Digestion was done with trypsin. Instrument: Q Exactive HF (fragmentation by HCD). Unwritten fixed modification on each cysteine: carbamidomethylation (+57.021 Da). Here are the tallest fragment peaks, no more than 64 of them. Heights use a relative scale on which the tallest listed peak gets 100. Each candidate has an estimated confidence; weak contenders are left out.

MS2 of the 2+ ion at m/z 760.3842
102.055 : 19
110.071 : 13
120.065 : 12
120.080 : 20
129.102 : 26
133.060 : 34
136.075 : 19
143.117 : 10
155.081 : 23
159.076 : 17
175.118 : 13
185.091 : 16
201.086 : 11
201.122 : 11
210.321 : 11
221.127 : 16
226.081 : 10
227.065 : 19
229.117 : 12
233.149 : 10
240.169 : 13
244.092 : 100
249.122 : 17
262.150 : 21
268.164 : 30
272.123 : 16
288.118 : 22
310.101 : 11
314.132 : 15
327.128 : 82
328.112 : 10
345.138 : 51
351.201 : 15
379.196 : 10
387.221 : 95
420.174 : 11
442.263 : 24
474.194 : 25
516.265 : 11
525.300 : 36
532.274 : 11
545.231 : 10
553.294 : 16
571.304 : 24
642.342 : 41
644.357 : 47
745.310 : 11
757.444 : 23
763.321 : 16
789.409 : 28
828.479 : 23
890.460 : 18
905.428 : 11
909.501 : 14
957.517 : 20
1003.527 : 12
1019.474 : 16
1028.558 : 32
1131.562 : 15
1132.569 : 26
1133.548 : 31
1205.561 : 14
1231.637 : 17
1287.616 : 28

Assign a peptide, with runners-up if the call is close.
1) DQTFAEAIKEPGIT (prob. 0.99)

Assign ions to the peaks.
244.092,b2
387.221,y4
327.128,b3-H2O
345.138,b3
644.357,y6
1028.558,y10
1133.548,b10
268.164,int PGI
1287.616,b12
474.194,b4-H2O
442.263,int EAIK
828.479,y8
155.081,int PG
757.444,y7
120.080,imm. F
957.517,y9
227.065,b2-NH3
102.055,y1-H2O
249.122,int TF
221.127,int TF-CO
763.321,b7
272.123,int AEA
120.065,y1
745.310,b7-H2O
516.265,y5
201.086,int AE
328.112,b3-NH3
233.149,y2
545.231,b5-H2O
226.081,b2-H2O